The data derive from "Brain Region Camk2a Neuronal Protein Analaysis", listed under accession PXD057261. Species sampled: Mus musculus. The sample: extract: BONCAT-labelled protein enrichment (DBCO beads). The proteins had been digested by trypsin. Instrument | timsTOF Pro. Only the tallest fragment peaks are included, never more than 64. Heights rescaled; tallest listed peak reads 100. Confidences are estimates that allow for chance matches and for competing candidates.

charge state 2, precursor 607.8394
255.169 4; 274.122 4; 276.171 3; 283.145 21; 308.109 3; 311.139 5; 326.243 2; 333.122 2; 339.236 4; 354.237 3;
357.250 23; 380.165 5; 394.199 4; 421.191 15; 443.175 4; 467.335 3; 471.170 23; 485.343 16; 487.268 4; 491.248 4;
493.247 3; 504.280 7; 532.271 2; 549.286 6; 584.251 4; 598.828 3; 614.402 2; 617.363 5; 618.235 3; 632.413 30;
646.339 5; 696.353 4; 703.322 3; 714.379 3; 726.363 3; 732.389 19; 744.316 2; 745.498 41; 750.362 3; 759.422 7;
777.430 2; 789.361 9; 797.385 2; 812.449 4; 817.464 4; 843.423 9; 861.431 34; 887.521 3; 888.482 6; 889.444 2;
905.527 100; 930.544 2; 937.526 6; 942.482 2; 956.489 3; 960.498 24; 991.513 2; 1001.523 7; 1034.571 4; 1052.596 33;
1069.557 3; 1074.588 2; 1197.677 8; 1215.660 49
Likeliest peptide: [+27.9949]-LLVEDLNKDK
Reliability: high, 85%
Mods: formylation on the N-terminus
Monoisotopic mass: 1213.6554 Da
Backbone bonds with an ion: 5 of 9
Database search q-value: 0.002
Protein match: Zinc transporter ZIP10 (Slc39a10, Q6P5F6)
Species: Mus musculus
Observed mass: 1213.664 Da
Residues whose order the peaks leave open: L1-L2, N7-K10
Peak labels: b2+ 255.169; a3+ 326.243; b3+ 354.237; y4+ 504.280; parent-H2O++ 598.828; y5+ 617.363; y6-H2O+ 714.379; y6+ 732.389; y7-H2O+ 843.423; y7+ 861.431; y8-H2O+ 942.482; y8+ 960.498